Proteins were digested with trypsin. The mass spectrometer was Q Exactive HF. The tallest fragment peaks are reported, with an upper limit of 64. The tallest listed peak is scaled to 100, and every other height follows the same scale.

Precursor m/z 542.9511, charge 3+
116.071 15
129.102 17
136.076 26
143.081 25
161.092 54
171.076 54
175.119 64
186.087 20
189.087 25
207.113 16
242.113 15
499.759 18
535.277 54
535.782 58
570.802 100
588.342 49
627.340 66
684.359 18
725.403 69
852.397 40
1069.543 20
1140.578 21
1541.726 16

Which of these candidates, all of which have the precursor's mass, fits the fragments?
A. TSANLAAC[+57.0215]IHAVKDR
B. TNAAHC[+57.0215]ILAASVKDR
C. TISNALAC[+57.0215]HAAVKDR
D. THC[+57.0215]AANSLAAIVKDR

A, peptide TSANLAAC[+57.0215]IHAVKDR. Count the b and y ions that match: 11 for A, 1 for B, 4 for C and 1 for D.

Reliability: secure
Marked peaks: 175.119 is y(1); 588.342 is y(5); 725.403 is y(6); 499.759 is y(8)^2+; 1069.543 is y(9); 535.277 is y(9)^2+; 1140.578 is y(10); 570.802 is y(10)^2+; 627.340 is y(11)^2+; 684.359 is y(12)^2+; 189.087 is b(2); 171.076 is b(2)-H2O; 242.113 is b(3)-H2O; 161.092 is a(2); 143.081 is internal AA; 186.087 is internal AN; 535.782 is y(9)^2+ isotope